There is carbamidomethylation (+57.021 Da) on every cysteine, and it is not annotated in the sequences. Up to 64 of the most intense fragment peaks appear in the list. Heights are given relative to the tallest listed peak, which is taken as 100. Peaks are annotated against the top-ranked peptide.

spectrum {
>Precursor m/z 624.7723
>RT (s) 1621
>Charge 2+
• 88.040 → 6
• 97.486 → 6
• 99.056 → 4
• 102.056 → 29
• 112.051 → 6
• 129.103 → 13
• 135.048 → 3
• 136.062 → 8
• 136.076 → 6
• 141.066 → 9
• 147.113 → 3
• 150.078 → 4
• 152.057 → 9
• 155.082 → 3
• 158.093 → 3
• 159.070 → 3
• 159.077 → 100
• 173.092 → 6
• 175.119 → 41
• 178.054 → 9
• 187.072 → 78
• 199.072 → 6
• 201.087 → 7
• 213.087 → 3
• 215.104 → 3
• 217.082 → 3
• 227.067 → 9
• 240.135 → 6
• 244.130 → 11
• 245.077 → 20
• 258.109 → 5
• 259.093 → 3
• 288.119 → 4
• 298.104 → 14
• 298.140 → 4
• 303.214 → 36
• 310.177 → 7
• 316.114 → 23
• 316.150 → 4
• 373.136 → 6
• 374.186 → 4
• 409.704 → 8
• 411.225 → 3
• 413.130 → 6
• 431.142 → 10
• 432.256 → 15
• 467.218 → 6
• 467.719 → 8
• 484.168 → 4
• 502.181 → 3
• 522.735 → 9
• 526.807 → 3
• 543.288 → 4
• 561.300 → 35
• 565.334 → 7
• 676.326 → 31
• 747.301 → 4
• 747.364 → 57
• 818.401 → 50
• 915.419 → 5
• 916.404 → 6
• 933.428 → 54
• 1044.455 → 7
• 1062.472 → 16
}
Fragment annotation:
ion	m/z
a2	159.077
b2	187.072
y6	747.364
y8	933.428
y7	818.401
y1	175.119
y2	303.214
y4	561.300
y5	676.326
immonium E	102.056
b3	316.114
int(ED)	245.077
y9	1062.472
y3	432.256
b3-H2O	298.104
b4	431.142
int(ED-H2O)	227.067
y9-H2O²⁺	522.735
y7²⁺	409.704
y9-H2O	1044.455
int(AE)	201.087
int(AE-CO)	173.092
b4-H2O	413.130
y8²⁺	467.218
a1	88.040
y8-NH3	916.404
int(DAAD)	373.136
int(DAA)	258.109
y8-H2O	915.419
y6²⁺	374.186
y4-H2O	543.288
a3	288.119
b5-H2O	484.168
b5	502.181
y1-NH3	158.093
int(EE)	259.093
int(ED-CO)	217.082
ID: DAEDAADEEKR
Estimated confidence: 99%
PTMs: none
Calculated monoisotopic mass: 1247.5266 Da
Error: +2.8 ppm
Intensity explained: 82%
Backbone bonds with an ion: 9 of 10
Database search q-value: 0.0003
Residues whose order the peaks leave open: D1-A2

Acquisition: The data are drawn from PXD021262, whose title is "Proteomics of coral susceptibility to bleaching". Conditions of this sample: organism: Montipora capitata; material: coral tissue and skeletal matrix. Proteins were proteolysed with trypsin. Setup: Q Exactive, HCD.